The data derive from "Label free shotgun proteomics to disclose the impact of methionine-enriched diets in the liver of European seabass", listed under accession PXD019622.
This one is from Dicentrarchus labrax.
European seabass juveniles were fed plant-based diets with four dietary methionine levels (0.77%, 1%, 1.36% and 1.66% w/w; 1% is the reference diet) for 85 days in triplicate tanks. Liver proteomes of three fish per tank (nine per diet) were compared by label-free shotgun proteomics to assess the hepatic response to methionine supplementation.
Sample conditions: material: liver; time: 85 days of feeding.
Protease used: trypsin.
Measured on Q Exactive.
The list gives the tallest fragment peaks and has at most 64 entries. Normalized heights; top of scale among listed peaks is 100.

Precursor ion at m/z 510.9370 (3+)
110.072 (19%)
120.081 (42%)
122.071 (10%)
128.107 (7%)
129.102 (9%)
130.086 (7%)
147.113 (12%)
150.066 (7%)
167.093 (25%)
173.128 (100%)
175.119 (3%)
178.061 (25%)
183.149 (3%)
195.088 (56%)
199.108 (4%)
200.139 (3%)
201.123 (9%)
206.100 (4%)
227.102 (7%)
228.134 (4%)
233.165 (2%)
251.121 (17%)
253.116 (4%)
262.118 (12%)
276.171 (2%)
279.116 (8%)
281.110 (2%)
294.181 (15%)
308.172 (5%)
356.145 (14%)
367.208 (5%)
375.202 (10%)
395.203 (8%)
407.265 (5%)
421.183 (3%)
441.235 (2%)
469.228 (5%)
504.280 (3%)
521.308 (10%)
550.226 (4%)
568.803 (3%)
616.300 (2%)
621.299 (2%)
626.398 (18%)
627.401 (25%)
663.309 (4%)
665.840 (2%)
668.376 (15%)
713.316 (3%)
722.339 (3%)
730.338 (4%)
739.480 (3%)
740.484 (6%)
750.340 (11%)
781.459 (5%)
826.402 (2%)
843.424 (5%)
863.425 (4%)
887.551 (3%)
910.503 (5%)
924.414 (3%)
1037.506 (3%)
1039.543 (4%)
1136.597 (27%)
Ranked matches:
- SLGHPEEIFNLFK [0.99]
PTMs: none | Error: +0.9 ppm | Explained intensity: 73% | Cleavages seen: 10 of 12 | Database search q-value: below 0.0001 | From protein: Squalene synthase (fdft1, A0A8C4F7X0) | Organism: Dicentrarchus labrax
Fragment assignments: immonium H 110.072; immonium F 120.081; y1-H2O+ 129.102; y1-NH3+ 130.086; y1+ 147.113; internal-GH-CO 167.093; a2+ 173.128; internal-GH 195.088; internal-PE-CO 199.108; internal-NL-CO 200.139; b2+ 201.123; internal-PE 227.102; internal-NL 228.134; internal-FN 262.118; y2-H2O+ 276.171; y2+ 294.181; internal-LGH 308.172; internal-PEE 356.145; a4+ 367.208; internal-IFN 375.202; b4+ 395.203; y3+ 407.265; internal-GHPE 421.183; internal-PEEI 469.228; y4-NH3+ 504.280; y4+ 521.308; y9++ 568.803; internal-PEEIF 616.300; b6+ 621.299; y11++ 665.840; y5+ 668.376; internal-PEEIFN 730.338; b7+ 750.340; y6+ 781.459; b8+ 863.425; y7+ 910.503; y8+ 1039.543; y9+ 1136.597